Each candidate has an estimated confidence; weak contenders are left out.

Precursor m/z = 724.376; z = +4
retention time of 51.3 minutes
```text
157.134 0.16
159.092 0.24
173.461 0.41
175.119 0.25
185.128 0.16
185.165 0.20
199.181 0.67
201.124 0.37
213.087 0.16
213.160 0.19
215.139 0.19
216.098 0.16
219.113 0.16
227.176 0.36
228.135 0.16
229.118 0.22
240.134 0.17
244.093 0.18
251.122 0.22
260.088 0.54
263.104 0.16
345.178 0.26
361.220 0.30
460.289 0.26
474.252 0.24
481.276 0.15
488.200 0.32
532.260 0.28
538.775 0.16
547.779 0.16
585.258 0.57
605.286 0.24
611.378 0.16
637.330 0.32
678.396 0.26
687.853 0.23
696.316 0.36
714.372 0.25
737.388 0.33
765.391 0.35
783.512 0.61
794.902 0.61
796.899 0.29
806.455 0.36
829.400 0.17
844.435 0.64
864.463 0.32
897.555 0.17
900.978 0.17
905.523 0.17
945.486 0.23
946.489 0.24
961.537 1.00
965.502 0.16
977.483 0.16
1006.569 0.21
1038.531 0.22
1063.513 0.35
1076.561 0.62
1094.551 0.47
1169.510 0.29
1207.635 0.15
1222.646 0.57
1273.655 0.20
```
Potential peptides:
- TVHGAGIEVTEIVDVTPLPHN[Deamidated]GC[Carbamidomethyl]RPPK | 0.98
PTMs: deamidation on N21 and carbamidomethylation on C23
Molecular formula: C126H204N36O40S
Monoisotopic mass: 2893.4756 Da
Precursor neutral mass: 2893.475 Da
Order not fixed by the main ion series: T1-V2, H3-E8, P17-L18, P19-H20, G22-K27
Annotation:
201.124,b2
474.252,b10-H2O²⁺
532.260,y9²⁺
538.775,b11-H2O²⁺
547.779,b11²⁺
637.330,y11²⁺
687.853,y12²⁺
714.372,y6
737.388,y13²⁺
765.391,b8
794.902,y14²⁺
829.400,y7
844.435,y15²⁺
864.463,b9
900.978,y16²⁺
965.502,b10
1063.513,y9
1094.551,b11
1207.635,b12
1273.655,y11

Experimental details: Conditions of this sample: organism: mouse gut microbiome with Escherichia coli spike-in; material: feces peptides spiked with E. coli peptides; treatment: 13C-labeled E. coli peptide spike-in; dose: 2 atom% 13C. The enzyme used for digestion was trypsin. Run on Orbitrap Fusion, fragmented with HCD.